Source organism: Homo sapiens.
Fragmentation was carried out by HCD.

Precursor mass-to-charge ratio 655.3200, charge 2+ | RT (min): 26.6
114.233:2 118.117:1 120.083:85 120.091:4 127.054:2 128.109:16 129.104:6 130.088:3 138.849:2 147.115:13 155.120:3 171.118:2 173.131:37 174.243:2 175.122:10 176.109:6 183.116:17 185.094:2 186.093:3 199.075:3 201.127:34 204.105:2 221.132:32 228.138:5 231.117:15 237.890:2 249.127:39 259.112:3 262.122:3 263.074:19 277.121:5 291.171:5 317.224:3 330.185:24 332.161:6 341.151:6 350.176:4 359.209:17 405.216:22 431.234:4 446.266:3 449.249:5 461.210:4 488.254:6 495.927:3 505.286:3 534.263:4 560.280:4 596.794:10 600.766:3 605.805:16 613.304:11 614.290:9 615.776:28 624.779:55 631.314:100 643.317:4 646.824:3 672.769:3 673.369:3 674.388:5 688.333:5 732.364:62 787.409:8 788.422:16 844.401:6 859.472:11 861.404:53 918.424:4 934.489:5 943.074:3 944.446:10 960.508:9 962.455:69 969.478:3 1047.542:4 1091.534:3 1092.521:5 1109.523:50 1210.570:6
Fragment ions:
- y1 +K, 147.115
- y3 +GS, 291.171
- y4 +N, 405.216
- y5 +E, 534.263
- y6 +P, 631.314
- y7 +T, 732.364
- y8 +E, 861.404
- y9 +T, 962.455
- y10 +F, 1109.523
- y11 +T, 1210.570
- b2 +VT, 201.127
- b4 +FT, 449.249
- y1-18, 129.104
- y1-17, 130.088
- y6-18, 613.304
- y6-17, 614.290
- y9-18, 944.446
- y11-18^2, 596.794
- b2-18, 183.116
- b3-18, 330.185
- b4-18, 431.234
- b5-18, 560.280
- a2, 173.131
- internal-TF-28, 221.132
- internal-TF-18, 231.117
- internal-TF, 249.127
- internal-PEN, 341.151
- internal-TFT, 350.176
- immonium F, 120.083
Proposed sequence: VTFTETPENGSK (prob. 99%)
PTMs: none | Molecular formula: C56H88N14O22 | Calculated monoisotopic mass: 1308.6198 Da | Precursor mass error: +4.3 ppm | Explained intensity: 68% | Bond coverage: 10 of 11